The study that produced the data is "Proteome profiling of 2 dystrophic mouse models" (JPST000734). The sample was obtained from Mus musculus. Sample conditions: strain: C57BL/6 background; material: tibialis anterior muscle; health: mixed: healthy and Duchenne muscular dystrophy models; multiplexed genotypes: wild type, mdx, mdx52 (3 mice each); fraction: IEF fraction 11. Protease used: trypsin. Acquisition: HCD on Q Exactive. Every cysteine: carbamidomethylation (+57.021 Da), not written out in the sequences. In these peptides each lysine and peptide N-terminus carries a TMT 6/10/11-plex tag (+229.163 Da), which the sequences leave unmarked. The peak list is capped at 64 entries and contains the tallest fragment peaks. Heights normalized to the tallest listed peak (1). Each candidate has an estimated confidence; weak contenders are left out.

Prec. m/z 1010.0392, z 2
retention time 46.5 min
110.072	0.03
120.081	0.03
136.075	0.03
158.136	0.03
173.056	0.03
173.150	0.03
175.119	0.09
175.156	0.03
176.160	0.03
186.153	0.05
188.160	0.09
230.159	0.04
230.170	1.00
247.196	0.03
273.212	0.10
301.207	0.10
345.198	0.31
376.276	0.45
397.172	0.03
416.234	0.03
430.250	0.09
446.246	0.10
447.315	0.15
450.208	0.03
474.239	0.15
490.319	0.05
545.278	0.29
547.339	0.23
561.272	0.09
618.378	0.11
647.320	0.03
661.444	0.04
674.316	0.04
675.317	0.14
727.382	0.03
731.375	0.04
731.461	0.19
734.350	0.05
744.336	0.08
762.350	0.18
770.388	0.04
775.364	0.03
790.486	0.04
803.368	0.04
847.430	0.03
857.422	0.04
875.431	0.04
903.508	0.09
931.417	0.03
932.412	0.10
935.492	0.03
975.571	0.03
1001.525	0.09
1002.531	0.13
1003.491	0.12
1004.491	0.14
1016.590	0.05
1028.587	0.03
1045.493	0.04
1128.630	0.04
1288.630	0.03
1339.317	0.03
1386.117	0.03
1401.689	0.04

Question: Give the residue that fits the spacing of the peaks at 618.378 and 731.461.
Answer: The residue mass of leucine or isoleucine (L/I) is 113.084, which matches the gap of 113.083.

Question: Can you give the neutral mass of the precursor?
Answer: (m/z − 1.00728) × 2 = 2018.064 Da.

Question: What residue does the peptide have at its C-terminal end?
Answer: Lysine, symbol K.

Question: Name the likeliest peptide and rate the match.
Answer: DESNSIQLGDLAGNK (0.99)

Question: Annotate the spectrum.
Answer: 173.056 GD internal; 230.170 tag ion; 345.198 b1; 376.276 y1; 446.246 a2; 474.239 b2; 490.319 y2; 547.339 y3; 561.272 b3; 618.378 y4; 647.320 a4; 675.317 b4; 731.461 y5; 734.350 a5; 744.336 b5-H2O; 762.350 b5; 847.430 a6; 857.422 b6-H2O; 875.431 b6; 903.508 y7; 1001.525 precursor-NH3²⁺; 1003.491 b7; 1004.491 b7 13C; 1016.590 y8; 1288.630 b10

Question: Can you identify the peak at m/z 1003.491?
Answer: That peak, m/z 1003.491, is b7: the first 7 residues (DESNSIQ), charge 1+.

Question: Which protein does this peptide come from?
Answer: Microtubule-associated protein (Map4, A0A0G2JFH2), residues 621 to 635.